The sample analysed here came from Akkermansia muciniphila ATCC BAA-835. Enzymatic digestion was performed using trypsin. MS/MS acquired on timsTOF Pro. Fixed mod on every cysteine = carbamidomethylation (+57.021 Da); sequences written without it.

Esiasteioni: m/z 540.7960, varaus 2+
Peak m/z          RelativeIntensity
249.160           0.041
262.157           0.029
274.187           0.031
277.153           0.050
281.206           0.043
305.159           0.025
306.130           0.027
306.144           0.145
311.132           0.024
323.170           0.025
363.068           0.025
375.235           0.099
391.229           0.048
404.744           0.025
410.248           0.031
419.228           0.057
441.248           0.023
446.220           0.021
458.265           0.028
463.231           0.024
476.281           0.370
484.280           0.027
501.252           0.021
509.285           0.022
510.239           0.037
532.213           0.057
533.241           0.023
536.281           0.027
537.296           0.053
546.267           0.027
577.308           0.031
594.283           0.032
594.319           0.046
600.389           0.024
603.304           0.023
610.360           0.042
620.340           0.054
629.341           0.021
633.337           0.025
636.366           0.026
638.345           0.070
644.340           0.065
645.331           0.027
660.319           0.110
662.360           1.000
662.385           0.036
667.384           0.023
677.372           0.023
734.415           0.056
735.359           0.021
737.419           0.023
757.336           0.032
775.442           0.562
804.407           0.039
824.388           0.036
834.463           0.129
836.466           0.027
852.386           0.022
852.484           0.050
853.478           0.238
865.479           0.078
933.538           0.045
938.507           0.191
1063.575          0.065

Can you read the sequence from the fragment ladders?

Precursor m/z 540.7960, charge 2+, neutral mass 1079.577 Da.

With water plus a proton (19.018) as the starting point, the y ladder from the C-terminus reads:
y 375.235: +356.217 = an unread stretch
y 476.281: +101.046 = T
y 662.360: +186.079 = W
y 775.442: +113.082 = L/I
y 938.507: +163.065 = Y
The last y ion falls 142.08 short of MH+, which corresponds to perhaps A + A

b series, N-terminal end first, starting from the mass of a proton (1.007):
b 306.144: +305.137 = an unread stretch
b 419.228: +113.084 = L/I

The steps fix {142.08}YLWT{356.217}, where a mass stands for residues that they leave open. L is written for L/I.

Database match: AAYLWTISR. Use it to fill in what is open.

142.08 = AA (calculated 142.074)
356.217 = ISR (calculated 356.217)
Calculated mass 1079.576 Da; observed 1079.577 Da.

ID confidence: 0.99
Assigned peaks:
249.160,int. YL-CO
277.153,int. YL
306.144,b3
323.170,y5-NH3++
375.235,y3
419.228,b4
463.231,int. YLW
476.281,y4
645.331,y5-NH3
662.360,y5
775.442,y6
938.507,y7